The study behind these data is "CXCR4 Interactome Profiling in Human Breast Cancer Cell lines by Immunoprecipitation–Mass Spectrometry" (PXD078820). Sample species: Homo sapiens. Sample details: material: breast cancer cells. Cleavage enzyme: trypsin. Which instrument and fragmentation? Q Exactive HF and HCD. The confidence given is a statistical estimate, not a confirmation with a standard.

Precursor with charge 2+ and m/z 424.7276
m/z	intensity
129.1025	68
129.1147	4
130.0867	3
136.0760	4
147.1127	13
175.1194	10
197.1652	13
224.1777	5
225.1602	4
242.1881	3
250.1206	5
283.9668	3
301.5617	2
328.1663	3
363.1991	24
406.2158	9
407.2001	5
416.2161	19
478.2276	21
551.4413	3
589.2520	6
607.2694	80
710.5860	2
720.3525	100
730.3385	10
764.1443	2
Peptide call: KLEDSTR
How sure: 0.99
Bonds covered: 5 of 6 | Protein: Desmoplakin (DSP, P15924) | Neutral mass: 847.441 Da | Order not shown by the fragments: S5-T6
Ions assigned: y1+ (175.1194), y3+ (363.1991), y4+ (478.2276), y5+ (607.2694), y6+ (720.3525), b2+ (242.1881), b2-H2O+ (224.1777), b2-NH3+ (225.1602), precursor-NH3++ (416.2161), Imm-R (129.1147)